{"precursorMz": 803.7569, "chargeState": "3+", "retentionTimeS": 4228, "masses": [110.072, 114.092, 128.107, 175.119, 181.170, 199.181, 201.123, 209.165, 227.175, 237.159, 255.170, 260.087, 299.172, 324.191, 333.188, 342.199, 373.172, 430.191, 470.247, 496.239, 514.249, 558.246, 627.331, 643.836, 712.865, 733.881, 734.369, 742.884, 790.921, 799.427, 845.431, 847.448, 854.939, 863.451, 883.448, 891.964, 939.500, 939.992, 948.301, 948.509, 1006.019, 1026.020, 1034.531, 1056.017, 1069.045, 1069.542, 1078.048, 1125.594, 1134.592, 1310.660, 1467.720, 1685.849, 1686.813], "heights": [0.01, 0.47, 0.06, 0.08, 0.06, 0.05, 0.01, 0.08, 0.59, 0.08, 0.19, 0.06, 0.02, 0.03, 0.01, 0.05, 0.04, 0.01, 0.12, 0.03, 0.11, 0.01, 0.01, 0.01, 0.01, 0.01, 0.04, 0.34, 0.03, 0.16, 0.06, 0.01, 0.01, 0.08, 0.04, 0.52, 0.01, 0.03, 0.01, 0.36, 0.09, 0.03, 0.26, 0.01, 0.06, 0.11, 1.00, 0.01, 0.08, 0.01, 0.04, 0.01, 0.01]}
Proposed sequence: [Acetyl]-VLSGDLGQLPTGIRDFVEHSAR [0.80]
Identified fragments: 1078.048 y20²⁺ | 227.175 a2 | 891.964 y16²⁺ | 114.092 a1 | 948.509 y17²⁺ | 742.884 y13²⁺ | 1034.531 y19²⁺ | 255.170 b2 | 799.427 y14²⁺ | 470.247 y4 | 514.249 b5 | 1069.542 y20-NH3²⁺ | 1006.019 y18²⁺ | 1134.592 y21²⁺ | 175.119 y1 | 237.159 b2-H2O | 863.451 y15²⁺ | 845.431 y7 | 1069.045 y20-H2O²⁺ | 260.087 SGD internal | 342.199 b3 | 373.172 LSGD internal | 734.369 y13-NH3²⁺ | 883.448 y16-NH3²⁺ | 1467.720 y13-NH3 | 1026.020 y19-NH3²⁺ | 324.191 b3-H2O | 939.992 y17-NH3²⁺ | 496.239 b5-H2O | 790.921 y14-NH3²⁺ | 299.172 LGQ internal | 643.836 y11²⁺ | 854.939 y15-NH3²⁺ | 627.331 b6 | 1125.594 y21-H2O²⁺ | 201.123 LS internal | 733.881 y13-H2O²⁺ | 847.448 b16-H2O²⁺ | 110.072 immonium H | 939.500 y17-H2O²⁺ | 333.188 y3

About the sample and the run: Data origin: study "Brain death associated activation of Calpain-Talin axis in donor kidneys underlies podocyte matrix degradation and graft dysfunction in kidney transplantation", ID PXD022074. The specimen is from Homo sapiens. The sample: run type: fraction series; material: kidney cortex biopsy, pooled; fraction: gel slice 11. The protease used was trypsin. Source instrument: Q Exactive HF.